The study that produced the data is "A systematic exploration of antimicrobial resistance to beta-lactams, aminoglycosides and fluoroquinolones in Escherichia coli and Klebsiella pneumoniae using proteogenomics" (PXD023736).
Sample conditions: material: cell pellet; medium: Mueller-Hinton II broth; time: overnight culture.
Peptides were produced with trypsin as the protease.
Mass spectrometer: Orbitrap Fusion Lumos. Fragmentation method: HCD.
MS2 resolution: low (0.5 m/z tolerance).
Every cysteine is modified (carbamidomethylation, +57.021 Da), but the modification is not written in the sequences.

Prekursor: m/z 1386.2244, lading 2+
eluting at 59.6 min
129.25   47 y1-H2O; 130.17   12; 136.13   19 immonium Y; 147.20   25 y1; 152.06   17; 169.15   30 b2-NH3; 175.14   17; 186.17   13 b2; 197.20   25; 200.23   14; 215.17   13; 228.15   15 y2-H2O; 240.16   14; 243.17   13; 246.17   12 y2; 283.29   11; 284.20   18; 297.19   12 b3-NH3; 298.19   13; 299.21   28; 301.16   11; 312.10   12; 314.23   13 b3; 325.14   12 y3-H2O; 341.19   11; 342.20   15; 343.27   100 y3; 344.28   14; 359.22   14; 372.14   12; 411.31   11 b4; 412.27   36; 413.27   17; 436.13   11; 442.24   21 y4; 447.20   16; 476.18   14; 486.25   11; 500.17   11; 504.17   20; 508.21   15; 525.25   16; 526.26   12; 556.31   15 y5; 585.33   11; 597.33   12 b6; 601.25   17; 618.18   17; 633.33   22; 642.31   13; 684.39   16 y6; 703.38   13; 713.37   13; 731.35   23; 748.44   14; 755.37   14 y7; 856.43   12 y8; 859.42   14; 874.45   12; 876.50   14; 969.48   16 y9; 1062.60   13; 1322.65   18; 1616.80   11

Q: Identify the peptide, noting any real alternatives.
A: GQKPGEGYNIQQM(+15.99)LEILTAQNVPVK (very strong)

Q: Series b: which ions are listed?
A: b2, b3, b4 and b6.

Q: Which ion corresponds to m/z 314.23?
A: The ion at m/z 314.23 is b3, corresponding to the first 3 residues (GQK), charge 1+.

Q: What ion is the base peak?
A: That peak, m/z 343.27, is y3: the last 3 residues (PVK), charge 1+.